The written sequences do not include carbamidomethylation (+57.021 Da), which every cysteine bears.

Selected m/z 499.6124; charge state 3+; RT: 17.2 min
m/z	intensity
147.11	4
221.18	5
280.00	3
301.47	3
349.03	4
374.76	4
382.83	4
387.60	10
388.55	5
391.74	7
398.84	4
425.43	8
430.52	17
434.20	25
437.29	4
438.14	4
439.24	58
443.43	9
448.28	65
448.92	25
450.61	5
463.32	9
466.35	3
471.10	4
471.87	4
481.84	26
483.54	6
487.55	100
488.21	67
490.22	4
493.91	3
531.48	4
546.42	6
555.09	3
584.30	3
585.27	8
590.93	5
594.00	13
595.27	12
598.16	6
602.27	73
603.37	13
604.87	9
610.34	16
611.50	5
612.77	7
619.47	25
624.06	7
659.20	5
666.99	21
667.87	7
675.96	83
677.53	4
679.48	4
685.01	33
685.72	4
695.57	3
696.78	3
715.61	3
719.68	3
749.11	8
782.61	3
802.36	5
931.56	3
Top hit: CVKVDLSEKYKK (prob. 0.99)
Modified residues: only the fixed ones; Theoretical neutral mass: 1495.8069 Da; Error: +5.7 ppm; Bonds covered: 8 of 11; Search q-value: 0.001; Source protein: Matrin-3 (MATR3, P43243); Location: 563-574; Organism: Homo sapiens; Precursor neutral mass: 1495.815 Da; Stretches of unproven order: C1-V2, K3-V4, Y10-K11
Labelled peaks: b4 487.55, b11++ 675.96, b5 602.27, y7++ 448.28, y7-H2O++ 439.24, y10++ 619.47, b11-H2O++ 666.99, y10-H2O++ 610.34, b5 M+1 603.37, b5-NH3 585.27, y6++ 391.74, b7 802.36, y1 147.11, y3 438.14, b5-H2O 584.30, b8 931.56, y6 782.61, y5 695.57, b8++ 466.35

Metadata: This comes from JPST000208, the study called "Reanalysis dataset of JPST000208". The sample was sourced from Homo sapiens. Conditions of this sample: material: cultured cells; health: colorectal cancer; mixed cell lines: SW480 (non-metastatic) and SW620 (metastatic). Peptides were produced with trypsin as the protease. The data come from LTQ Orbitrap Velos. Fragment masses are of low resolution, good to about 0.5 m/z.